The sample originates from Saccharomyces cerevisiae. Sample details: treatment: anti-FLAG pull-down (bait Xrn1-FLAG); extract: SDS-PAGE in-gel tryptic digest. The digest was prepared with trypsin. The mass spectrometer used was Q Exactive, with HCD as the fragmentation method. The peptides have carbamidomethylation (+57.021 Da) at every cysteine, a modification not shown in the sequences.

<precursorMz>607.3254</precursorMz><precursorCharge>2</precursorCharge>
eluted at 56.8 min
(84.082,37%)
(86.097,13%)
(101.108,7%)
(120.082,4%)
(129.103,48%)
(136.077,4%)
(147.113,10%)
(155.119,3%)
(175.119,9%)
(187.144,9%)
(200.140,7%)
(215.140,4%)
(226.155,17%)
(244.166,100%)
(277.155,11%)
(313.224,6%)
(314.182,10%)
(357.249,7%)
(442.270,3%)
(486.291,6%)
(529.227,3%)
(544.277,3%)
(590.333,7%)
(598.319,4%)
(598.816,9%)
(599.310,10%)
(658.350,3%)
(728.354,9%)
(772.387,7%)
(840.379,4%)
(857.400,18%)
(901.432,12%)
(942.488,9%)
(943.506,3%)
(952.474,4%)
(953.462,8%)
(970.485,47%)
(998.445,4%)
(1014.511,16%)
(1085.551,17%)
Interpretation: KAIENGDEIPK
ID confidence: 99%
Modified residues: none
Molecular formula: C52H88N14O19
Mass error: +1.0 ppm
Intensity explained: 83%
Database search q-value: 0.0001
Precursor neutral mass: 1212.636 Da
Stretches of unproven order: G6-D7
Marked peaks: 84.082 -> imm(K-NH3) | 86.097 -> imm(L/I) | 101.108 -> a1 | 129.103 -> y1-H2O | 147.113 -> y1 | 200.140 -> b2 | 226.155 -> y2-H2O | 244.166 -> y2 | 313.224 -> b3 | 357.249 -> y3 | 442.270 -> b4 | 486.291 -> y4 | 598.319 -> precursor-H2O 2+ | 598.816 -> precursor-NH3 2+ | 658.350 -> y6 | 728.354 -> b7 | 772.387 -> y7 | 840.379 -> b8-NH3 | 857.400 -> b8 | 901.432 -> y8 | 942.488 -> a9 | 952.474 -> b9-H2O | 953.462 -> b9-NH3 | 970.485 -> b9 | 1014.511 -> y9 | 1085.551 -> y10